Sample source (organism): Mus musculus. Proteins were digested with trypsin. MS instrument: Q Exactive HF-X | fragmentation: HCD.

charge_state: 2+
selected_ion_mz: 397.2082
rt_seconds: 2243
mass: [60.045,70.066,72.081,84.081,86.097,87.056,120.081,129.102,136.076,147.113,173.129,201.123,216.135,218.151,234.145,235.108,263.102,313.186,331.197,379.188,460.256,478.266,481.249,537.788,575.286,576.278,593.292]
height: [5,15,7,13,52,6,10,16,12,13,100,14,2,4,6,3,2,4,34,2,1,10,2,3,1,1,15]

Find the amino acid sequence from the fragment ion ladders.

The precursor at m/z 397.2082 with charge 2+ has a neutral mass of 792.402 Da.

y-ion series, C-terminus onward, starting at 19.018 (water plus a proton):
y1 147.113: +128.095 = K
y2 234.145: +87.032 = S
y3 331.197: +97.052 = P
y4 478.266: +147.069 = F
y5 593.292: +115.026 = D
How far from the last y ion to MH+? 200.12 = a mass that would fit L/I + S, or T + V

Putting the steps together: [200.12]DFPSK. This is not a full sequence.

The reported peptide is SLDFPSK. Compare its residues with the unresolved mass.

SL accounts for the 200.12 gap (calc. 200.116).
Calculated mass 792.402 Da; observed 792.402 Da.

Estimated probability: 99%
Ion assignments: 60.045 [a1], 70.066 [imm P], 84.081 [imm K-NH3], 86.097 [imm L/I], 120.081 [imm F], 129.102 [y1-H2O], 147.113 [y1], 173.129 [a2], 201.123 [b2], 216.135 [y2-H2O], 234.145 [y2], 235.108 [internal-DF-CO], 263.102 [internal-DF], 313.186 [y3-H2O], 331.197 [y3], 460.256 [y4-H2O], 478.266 [y4], 575.286 [y5-H2O], 593.292 [y5]